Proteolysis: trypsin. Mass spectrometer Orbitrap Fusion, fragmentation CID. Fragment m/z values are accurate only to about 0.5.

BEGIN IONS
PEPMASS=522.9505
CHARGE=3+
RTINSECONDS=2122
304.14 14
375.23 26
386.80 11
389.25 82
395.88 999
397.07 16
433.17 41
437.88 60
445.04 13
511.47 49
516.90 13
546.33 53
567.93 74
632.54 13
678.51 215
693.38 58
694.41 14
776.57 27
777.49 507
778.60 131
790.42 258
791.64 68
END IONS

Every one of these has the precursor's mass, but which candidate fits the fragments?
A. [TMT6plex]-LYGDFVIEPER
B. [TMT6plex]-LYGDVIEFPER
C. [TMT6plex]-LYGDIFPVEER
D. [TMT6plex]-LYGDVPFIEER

(D)

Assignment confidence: near certain, 99%
Assignments: 304.14 [y2], 433.17 [y3], 546.33 [y4], 693.38 [y5], 790.42 [y6], 395.88 [y6^2+], 678.51 [b4], 777.49 [b5], 389.25 [b5^2+], 437.88 [b6^2+], 511.47 [b7^2+], 567.93 [b8^2+], 694.41 [y5 iso1], 778.60 [b5 iso1]